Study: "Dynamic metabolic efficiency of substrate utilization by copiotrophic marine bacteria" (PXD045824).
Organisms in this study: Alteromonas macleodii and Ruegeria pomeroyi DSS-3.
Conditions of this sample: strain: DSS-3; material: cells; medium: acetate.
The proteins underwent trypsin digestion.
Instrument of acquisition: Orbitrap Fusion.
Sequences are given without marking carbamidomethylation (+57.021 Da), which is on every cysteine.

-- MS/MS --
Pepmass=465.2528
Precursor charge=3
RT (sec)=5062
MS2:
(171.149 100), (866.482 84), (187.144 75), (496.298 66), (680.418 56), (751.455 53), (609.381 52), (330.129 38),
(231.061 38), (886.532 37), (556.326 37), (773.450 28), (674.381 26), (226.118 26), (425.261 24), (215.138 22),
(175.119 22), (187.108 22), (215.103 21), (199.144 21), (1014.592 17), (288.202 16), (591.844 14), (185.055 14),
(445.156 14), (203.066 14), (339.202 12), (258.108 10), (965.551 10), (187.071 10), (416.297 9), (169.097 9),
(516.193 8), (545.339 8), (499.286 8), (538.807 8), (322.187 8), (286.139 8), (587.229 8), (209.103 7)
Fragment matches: 175.119 is y(1) +R | 288.202 is y(2) +I | 425.261 is y(3) +H | 496.298 is y(4) +A | 609.381 is y(5) +I | 680.418 is y(6) +A | 751.455 is y(7) +A | 866.482 is y(8) +D | 965.551 is y(9) +V | 199.144 is b(2) +VV | 171.149 is a(2) | 187.071 is DA internal | 187.108 is VD-CO internal | 203.066 is DD-CO internal | 209.103 is AH internal | 215.103 is VD internal | 231.061 is DD internal | 258.108 is DAA internal | 286.139 is VDA internal | 322.187 is IAH internal | 330.129 is VDD internal | 445.156 is DDVD internal
Proposed sequence: VVDDVDAAIAHIR - 0.99
Mods: none
Elemental formula: C60H100N18O20
Monoisotopic mass: 1392.7361 Da
Mass error: +0.3 ppm
Share of listed intensity explained: 65%
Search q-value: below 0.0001
Source protein: Gamma-glutamyl phosphate reductase (proA, Q5LRY6)
Measured neutral mass: 1392.737 Da